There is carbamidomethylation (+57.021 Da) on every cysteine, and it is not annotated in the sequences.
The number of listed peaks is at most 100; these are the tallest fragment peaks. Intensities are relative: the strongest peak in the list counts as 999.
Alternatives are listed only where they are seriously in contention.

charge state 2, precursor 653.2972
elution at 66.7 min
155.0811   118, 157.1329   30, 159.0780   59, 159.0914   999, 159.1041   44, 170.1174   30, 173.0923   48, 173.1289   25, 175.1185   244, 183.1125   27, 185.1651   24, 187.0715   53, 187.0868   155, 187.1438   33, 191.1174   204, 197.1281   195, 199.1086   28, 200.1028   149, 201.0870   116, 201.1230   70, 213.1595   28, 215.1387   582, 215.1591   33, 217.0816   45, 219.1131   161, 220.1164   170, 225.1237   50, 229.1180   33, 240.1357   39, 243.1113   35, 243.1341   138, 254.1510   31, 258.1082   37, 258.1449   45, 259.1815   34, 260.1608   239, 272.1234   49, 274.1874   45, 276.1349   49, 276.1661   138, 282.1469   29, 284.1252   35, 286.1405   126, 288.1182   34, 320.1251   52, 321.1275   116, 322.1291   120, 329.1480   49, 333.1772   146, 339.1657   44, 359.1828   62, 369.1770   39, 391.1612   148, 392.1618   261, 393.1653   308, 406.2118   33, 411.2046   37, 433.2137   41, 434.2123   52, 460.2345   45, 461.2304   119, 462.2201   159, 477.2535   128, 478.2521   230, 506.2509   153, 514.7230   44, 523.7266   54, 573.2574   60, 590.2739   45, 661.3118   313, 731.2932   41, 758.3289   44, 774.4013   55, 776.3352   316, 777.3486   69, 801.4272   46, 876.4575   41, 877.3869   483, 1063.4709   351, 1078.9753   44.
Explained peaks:
| m/z | ion |
|---|---|
| 333.1772 | y3 +GEK |
| 462.2201 | y4 +E |
| 590.2739 | y5 +Q |
| 661.3118 | y6 +A |
| 776.3352 | y7 +D |
| 877.3869 | y8 +T |
| 1063.4709 | y9 +W |
| 243.1341 | b2 +EL |
| 258.1449 | y2-H2O |
| 573.2574 | y5-NH3 |
| 758.3289 | y7-H2O |
| 523.7266 | y9-NH3²⁺ |
| 225.1237 | b2-H2O |
| 411.2046 | b3-H2O |
| 215.1387 | a2 |
| 159.0780 | internal-DA-CO |
| 187.0715 | internal-DA |
| 200.1028 | internal-AQ |
| 217.0816 | internal-TD |
| 258.1082 | internal-QE |
| 288.1182 | internal-TDA |
| 329.1480 | internal-AQE |
| 159.0914 | W immonium |
Possible peptides:
#1 ELWTDAQEGEK	90%
Mass error: -6.6 ppm
Share of listed intensity explained: 46%
Observed mass: 1304.580 Da

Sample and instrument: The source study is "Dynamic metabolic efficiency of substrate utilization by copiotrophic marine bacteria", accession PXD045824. The study covers Alteromonas macleodii and Ruegeria pomeroyi DSS-3. Sample details: strain: DSS-3; material: cells; medium: acetate. Enzymatic digestion was performed using trypsin. The measurements were made on Orbitrap Fusion.